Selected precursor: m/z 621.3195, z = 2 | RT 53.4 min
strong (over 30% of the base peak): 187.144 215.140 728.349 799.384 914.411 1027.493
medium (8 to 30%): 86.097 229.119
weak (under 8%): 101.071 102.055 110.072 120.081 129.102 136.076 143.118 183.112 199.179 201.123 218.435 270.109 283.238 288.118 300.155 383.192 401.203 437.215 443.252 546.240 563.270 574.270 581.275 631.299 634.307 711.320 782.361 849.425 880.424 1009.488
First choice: TIIDAPGHRDF
Match probability: 99%
Mods: none; Calculated monoisotopic mass: 1240.6200 Da; Precursor mass error: +3.6 ppm; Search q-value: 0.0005; Residues the ladder does not order: T1-I2, R9-F11
Labelled peaks:
86.097,L/I immonium
110.072,H immonium
120.081,F immonium
187.144,a2
201.123,int ID-CO
215.140,b2
229.119,int ID
300.155,int IDA
437.215,y3
443.252,b4
563.270,int PGHRD
574.270,y4
631.299,y5
711.320,y6-NH3
728.349,y6
782.361,y7-NH3
799.384,y7
914.411,y8
1009.488,y9-H2O
1027.493,y9

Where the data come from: The origin of the sample is Homo sapiens. Conditions of this sample: extract: MHC class I immunoprecipitated peptides. No enzymatic digestion preceded the measurement of these peptides. Acquisition instrument: orbitrap.